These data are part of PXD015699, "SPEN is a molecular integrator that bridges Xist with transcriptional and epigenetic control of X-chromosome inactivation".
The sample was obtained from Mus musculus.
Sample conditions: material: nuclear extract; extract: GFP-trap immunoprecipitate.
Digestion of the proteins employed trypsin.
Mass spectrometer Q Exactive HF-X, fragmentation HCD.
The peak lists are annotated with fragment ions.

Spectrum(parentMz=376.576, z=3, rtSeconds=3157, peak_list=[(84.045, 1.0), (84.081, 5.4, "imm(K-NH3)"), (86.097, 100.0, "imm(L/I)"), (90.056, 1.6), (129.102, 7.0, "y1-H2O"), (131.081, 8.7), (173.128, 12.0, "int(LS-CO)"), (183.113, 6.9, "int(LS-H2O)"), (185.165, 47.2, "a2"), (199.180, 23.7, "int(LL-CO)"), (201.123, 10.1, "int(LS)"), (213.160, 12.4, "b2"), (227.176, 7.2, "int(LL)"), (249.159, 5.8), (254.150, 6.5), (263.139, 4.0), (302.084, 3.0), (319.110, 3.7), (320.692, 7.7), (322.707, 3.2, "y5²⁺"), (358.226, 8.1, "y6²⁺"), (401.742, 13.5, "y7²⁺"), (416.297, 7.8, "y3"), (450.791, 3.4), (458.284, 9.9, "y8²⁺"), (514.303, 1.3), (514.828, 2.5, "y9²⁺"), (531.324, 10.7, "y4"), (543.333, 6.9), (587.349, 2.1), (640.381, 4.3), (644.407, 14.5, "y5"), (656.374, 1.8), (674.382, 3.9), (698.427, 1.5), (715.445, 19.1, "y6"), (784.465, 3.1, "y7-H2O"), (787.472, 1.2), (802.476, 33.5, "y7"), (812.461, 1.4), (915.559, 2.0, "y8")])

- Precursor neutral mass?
  Result 1126.706 Da; calc: (m/z − 1.00728) × 3.

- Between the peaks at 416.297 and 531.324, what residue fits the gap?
  The observed gap, 115.027, agrees with the residue mass of aspartate (D), 115.027.

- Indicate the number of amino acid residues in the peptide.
  Peptide length = 10 residues.

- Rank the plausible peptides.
  VLLSALDRLK (confidence 0.99)

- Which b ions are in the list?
  b2.

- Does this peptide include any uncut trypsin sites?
  1 found, after R8.

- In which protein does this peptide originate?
  C-1-tetrahydrofolate synthase, cytoplasmic (Mthfd1, Q922D8), residues 355 to 364.

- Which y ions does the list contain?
  y3, y4, y5, y6, y7, y8 and y9.